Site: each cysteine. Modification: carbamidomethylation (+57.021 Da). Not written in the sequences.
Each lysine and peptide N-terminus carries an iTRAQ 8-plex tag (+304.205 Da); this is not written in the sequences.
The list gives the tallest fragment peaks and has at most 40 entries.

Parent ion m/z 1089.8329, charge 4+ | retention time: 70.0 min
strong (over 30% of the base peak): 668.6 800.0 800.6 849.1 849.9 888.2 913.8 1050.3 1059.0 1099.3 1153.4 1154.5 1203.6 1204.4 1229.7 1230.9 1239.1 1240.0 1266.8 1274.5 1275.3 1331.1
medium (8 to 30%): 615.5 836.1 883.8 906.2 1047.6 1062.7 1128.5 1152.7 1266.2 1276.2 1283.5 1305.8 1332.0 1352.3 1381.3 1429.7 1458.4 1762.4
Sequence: TFDPFSETPVDGVIAATCSVQVISGQFLSDKK, probability 90%
Chemical formula: C174[13C]21H311N46[15N]3O60S | Monoisotopic mass: 4355.3127 Da | Precursor error: -2.3 ppm | Share of listed intensity explained: 26% | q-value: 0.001 | Observed mass: 4355.302 Da | Stretches of unproven order: T1-D3, P4-E7, P9-V13, C18-D30
Peak labels: 615.5 b8²⁺, 668.6 b3, 883.8 y2, 1128.5 b7, 1152.7 y15²⁺, 1203.6 y16²⁺, 1229.7 b8, 1239.1 y17²⁺, 1274.5 y18²⁺, 1331.1 y19²⁺

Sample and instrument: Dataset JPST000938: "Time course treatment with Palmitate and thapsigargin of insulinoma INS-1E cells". The material is from Rattus rattus. Conditions of this sample: material: INS-1E insulinoma cells; strain: INS-1E. Digest: trypsin. Tandem mass spectra were obtained on LTQ Orbitrap Velos by means of CID fragmentation. Expect fragment mass errors of up to 0.5 m/z.